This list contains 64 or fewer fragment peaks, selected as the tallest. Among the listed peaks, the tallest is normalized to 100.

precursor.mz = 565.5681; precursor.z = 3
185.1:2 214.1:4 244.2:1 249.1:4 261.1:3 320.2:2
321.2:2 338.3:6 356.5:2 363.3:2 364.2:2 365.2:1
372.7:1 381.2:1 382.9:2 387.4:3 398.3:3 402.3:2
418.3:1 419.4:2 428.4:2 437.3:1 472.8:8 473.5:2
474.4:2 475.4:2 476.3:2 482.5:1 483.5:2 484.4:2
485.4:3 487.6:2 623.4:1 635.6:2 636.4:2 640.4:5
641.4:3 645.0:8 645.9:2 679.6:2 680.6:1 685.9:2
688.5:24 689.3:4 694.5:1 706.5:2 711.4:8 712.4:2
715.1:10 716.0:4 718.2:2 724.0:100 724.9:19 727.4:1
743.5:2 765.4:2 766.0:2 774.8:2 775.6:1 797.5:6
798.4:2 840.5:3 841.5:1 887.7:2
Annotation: 249.1 [b2], 261.1 [y2], 356.5 [y6²⁺], 398.3 [y3], 640.4 [y5], 641.4 [y5+i], 645.0 [y10²⁺], 688.5 [y11²⁺], 711.4 [y6], 712.4 [y6+i], 715.1 [y12-H2O²⁺], 724.0 [y12²⁺], 797.5 [y13²⁺], 840.5 [y7], 841.5 [y7+i]
Candidate peptides:
1. TM(+15.99)ASC(+57.02)C(+57.02)QEALEHNK, 0.99
Chemical formula: C65H107N21O26S3; Theoretical neutral mass: 1693.6858 Da; Precursor error: -2.0 ppm; Cleavages seen: 9 of 13; Species: Bdellovibrio bacteriovorus; Neutral mass: 1693.682 Da

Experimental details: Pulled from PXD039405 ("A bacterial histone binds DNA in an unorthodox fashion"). Experimental condition: organism: Bdellovibrio bacteriovorus; material: cells; extract: sucrose gradient top fraction (soluble cytosolic proteins); method: LTQ Orbitrap Velos, CID, 120 min stepped gradient. Digest: trypsin. Ion dissociation was performed by CID. The fragment scans are low resolution (about ±0.5 m/z).